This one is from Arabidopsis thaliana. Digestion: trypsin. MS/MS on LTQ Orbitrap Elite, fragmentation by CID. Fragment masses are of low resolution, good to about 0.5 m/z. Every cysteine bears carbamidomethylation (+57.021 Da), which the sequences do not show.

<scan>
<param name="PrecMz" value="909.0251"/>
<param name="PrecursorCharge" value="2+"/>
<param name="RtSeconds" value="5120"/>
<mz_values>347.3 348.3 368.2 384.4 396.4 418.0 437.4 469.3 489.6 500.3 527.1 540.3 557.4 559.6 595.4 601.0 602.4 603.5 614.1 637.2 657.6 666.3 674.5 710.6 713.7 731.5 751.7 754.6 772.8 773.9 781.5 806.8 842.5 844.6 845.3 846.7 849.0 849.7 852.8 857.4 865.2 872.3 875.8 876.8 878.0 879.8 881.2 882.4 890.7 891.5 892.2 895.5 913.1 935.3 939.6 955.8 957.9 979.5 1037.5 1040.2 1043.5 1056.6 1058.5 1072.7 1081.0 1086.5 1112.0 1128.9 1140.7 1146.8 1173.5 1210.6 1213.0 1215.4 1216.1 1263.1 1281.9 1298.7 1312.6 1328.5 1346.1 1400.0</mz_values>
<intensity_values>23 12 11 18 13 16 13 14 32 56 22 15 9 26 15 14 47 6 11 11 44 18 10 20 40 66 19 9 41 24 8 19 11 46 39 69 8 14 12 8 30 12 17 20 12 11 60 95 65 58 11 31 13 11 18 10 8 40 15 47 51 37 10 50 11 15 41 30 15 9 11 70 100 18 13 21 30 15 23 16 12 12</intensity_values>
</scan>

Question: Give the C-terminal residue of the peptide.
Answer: K (lysine).

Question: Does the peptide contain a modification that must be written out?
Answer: None.

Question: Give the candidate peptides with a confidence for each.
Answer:
1) GDVYGLGVVLLELATGLK | 0.99

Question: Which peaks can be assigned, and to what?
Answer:
mz,ion
1213.0,y12
731.5,y7
602.4,y6
844.6,y8
1056.6,y10
489.6,y5
939.6,y9-H2O
1400.0,b14
842.5,b9-H2O
957.9,y9
603.5,y6 13C

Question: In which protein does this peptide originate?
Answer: Inactive LRR receptor-like serine/threonine-protein kinase BIR2 (BIR2, Q9LSI9), residues 489 to 506 (not unique: other genes encoding it, 2).

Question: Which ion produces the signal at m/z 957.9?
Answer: m/z 957.9: y9, the last 9 residues (LLELATGLK), charge 1+.

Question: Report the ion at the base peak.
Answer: The signal at m/z 1213.0 is annotated y12: the last 12 residues (GVVLLELATGLK), charge 1+.

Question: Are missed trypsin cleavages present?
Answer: No missed cleavages.